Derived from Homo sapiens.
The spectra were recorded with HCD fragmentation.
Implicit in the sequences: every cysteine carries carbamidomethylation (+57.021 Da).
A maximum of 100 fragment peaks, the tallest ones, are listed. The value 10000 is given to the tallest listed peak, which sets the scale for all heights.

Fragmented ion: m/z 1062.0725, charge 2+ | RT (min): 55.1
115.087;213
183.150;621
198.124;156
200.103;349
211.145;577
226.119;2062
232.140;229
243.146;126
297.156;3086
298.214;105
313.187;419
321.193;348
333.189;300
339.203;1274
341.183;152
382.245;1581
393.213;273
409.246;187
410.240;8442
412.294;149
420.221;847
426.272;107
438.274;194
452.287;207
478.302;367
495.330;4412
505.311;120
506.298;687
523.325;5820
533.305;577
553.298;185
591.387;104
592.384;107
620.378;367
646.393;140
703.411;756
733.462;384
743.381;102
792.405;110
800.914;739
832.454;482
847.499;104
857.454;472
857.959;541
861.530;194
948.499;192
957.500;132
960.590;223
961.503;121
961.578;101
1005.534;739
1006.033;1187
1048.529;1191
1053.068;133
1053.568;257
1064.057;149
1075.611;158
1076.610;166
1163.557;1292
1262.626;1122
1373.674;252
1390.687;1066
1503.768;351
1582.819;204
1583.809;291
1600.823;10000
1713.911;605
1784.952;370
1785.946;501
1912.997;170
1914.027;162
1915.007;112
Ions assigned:
232.14 → y2 +GR
333.19 → y3 +T
420.22 → y4 +S
533.31 → y5 +L
646.39 → y6 +L
703.41 → y7 +G
832.45 → y8 +E
961.50 → y9 +E
1048.53 → y10 +S
1163.56 → y11 +D
1262.63 → y12 +V
1390.69 → y13 +Q
1503.77 → y14 +I
1600.82 → y15 +P
800.91 → y15^2
1713.91 → y16 +L
857.45 → y16^2
1784.95 → y17 +A
1913.00 → y18 +Q
1005.53 → y19^2 +P
211.15 → b2 +LP
339.20 → b3 +Q
410.24 → b4 +A
523.33 → b5 +L
620.38 → b6 +P
733.46 → b7 +I
960.59 → b9 +QV
1075.61 → b10 +D
743.38 → y14-H2O^2
1582.82 → y15-H2O
792.41 → y15-NH3^2
948.50 → y18-NH3^2
321.19 → b3-H2O
393.21 → b4-NH3
505.31 → b5-H2O
506.30 → b5-NH3
183.15 → a2
382.25 → a4
495.33 → a5
592.38 → a6
1053.07 → parent-H2O^2
1053.57 → parent-NH3^2
198.12 → internal-PQ-CO
200.10 → internal-QA
226.12 → internal-PQ
297.16 → internal-PQA
313.19 → internal-QAL
438.27 → internal-PIQV
452.29 → internal-LPIQ
553.30 → internal-PIQVD
857.96 → y16^2 M+1
1006.03 → y19^2 M+1
1076.61 → b10 M+1
1583.81 → y15-H2O M+1
1785.95 → y17 M+1
First choice: LPQALPIQVDSEEGLLSTGR (confident, 99%)
Modified residues: none
Error: +1.6 ppm
From protein: Protocadherin-12 (PCDH12, Q9NPG4)
Position in protein: 71-90
Neutral mass: 2122.130 Da